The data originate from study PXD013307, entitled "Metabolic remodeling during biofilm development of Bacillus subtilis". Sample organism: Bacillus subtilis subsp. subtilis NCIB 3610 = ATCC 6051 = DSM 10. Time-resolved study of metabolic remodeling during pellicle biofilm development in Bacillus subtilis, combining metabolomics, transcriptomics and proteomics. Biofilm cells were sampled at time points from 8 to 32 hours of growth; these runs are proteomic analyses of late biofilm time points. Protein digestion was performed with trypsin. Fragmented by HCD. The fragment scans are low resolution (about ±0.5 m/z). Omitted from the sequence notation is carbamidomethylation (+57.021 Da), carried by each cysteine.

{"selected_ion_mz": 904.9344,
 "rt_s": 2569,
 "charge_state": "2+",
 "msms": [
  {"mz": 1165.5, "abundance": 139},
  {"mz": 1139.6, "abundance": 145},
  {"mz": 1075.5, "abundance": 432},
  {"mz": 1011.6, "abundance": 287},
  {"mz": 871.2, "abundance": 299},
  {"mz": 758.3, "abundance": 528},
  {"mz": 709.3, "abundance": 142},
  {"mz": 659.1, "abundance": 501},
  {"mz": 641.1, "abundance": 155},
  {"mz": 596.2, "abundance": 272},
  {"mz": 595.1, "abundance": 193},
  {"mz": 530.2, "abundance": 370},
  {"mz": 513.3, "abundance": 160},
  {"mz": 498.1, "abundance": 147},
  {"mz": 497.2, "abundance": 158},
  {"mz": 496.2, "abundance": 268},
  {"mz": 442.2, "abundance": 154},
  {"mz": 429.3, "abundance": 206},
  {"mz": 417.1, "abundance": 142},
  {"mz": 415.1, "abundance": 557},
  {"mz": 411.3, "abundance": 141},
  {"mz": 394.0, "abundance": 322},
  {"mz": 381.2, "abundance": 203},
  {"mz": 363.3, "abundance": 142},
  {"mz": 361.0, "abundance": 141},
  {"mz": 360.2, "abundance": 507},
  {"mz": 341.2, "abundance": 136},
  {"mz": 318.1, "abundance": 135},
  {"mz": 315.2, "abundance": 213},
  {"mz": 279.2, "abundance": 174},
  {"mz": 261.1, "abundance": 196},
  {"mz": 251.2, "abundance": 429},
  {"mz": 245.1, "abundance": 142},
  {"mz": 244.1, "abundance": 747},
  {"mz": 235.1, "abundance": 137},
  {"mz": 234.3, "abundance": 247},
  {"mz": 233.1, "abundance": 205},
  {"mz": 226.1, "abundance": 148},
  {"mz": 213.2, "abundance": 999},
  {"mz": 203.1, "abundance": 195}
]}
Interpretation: VLFMDQGM[+15.9949]IVEDGNPK, confident
Modifications: oxidation on M8
Formula: C78H125N19O26S2
Calculated monoisotopic mass: 1807.8485 Da
Mass error: +3.2 ppm
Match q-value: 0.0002
Organism: Bacillus subtilis
Order not fixed by the main ion series: V1-L2, M4-Q6, G7-I9, G13-N14, P15-K16
Fragment ions: y(2) 244.1, y(4) 415.1, y(5) 530.2, y(6) 659.1, y(7) 758.3, y(10) 1075.5, b(2) 213.2, b(3) 360.2, y(2)-H2O 226.1, y(3)-NH3 341.2, b(3) iso1 361.0